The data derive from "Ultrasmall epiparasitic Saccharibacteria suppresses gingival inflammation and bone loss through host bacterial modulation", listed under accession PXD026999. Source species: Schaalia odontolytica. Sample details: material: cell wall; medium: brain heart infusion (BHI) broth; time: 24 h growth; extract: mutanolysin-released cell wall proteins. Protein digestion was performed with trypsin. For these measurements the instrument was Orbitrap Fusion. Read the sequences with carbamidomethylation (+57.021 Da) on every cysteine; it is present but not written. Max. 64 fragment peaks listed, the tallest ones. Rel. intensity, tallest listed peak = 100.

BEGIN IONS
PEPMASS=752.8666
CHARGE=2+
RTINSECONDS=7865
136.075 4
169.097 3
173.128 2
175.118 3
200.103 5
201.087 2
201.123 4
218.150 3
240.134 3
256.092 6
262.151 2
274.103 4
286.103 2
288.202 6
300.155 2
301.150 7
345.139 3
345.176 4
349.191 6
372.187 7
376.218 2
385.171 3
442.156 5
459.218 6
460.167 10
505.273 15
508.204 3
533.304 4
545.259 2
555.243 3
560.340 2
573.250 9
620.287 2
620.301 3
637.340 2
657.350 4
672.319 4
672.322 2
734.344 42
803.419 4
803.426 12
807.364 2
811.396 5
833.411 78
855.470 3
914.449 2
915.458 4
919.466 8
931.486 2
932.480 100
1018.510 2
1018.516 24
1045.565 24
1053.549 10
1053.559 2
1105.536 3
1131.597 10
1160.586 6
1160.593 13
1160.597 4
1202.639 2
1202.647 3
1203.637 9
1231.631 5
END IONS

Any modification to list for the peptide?
Modifications to report: none.

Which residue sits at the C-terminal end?
It is arginine (R).

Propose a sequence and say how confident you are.
GSEADIVVNDSGVSR
Match probability: 0.99
Runners-up: n/a

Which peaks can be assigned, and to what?
- 175.118: y(1)
- 262.151: y(2)
- 505.273: y(5)
- 620.301: y(6)
- 734.344: y(7)
- 833.411: y(8)
- 932.480: y(9)
- 1045.565: y(10)
- 1160.593: y(11)
- 1231.631: y(12)
- 274.103: b(3)
- 345.139: b(4)
- 460.167: b(5)
- 573.250: b(6)
- 672.319: b(7)
- 915.458: y(9)-17
- 672.322: y(13)-17^2
- 256.092: b(3)-18
- 442.156: b(5)-18
- 555.243: b(6)-18
- 545.259: a(6)
- 201.087: int(EA)
- 300.155: int(ADI)

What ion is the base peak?
The signal at m/z 932.480 is annotated y(9): the last 9 residues (VVNDSGVSR), charge 1+.

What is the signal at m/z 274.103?
The signal at m/z 274.103 corresponds to b(3), namely the first 3 residues (GSE), charge 1+.

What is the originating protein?
FHA domain-containing protein (APY09_03170, A0A0V8RZ81), residues 160 to 174 (other genes whose proteins hold it: 3).

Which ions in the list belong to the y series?
y1, y2, y5, y6, y7, y8, y9, y10, y11 and y12.